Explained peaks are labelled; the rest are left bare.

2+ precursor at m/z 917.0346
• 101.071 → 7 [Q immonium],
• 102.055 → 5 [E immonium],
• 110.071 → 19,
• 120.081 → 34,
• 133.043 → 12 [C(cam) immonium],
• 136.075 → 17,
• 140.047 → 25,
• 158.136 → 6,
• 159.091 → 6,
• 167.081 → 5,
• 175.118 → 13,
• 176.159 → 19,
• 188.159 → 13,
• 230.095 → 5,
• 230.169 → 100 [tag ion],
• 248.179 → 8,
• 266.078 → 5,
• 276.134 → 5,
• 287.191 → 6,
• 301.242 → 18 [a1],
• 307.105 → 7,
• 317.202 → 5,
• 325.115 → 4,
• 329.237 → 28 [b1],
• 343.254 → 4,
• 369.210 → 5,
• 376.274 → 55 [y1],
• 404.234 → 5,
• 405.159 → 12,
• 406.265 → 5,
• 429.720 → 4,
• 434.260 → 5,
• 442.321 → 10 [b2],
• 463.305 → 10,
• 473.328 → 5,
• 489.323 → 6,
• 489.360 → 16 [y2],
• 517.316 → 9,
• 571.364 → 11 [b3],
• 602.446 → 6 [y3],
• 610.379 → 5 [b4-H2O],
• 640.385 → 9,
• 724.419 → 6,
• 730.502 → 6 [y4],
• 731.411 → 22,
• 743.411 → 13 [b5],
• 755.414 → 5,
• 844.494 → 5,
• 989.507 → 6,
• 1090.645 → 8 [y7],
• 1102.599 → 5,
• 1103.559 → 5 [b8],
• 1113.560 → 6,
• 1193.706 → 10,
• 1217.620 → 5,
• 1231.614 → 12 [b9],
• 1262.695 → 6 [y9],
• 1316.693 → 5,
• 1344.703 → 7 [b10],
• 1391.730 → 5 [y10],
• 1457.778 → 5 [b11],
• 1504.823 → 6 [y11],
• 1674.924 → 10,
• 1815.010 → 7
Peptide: [TMT6plex]-VLEGDC[Carbamidomethyl]SLQLLK[TMT6plex]
Estimated probability: 99%
Modified residues: a TMT 6/10/11-plex tag on the N-terminus, carbamidomethylation on C6 and a TMT 6/10/11-plex tag on K12 | Calculated monoisotopic mass: 1832.0483 Da | Explained intensity: 48% | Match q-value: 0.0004 | From protein: threonine--tRNA ligase (NEMVEDRAFT_v1g138104, A7SYN7) | Organism: Nematostella vectensis | Neutral mass: 1832.055 Da | Order taken from the database: G4-D5, C6-L8

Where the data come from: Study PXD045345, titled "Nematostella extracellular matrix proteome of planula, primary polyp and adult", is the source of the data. The sample material stems from Nematostella vectensis. Conditions of this sample: material: decellularized mesoglea (extracellular matrix). Enzyme: trypsin. The experiment used Q Exactive as its mass spectrometer.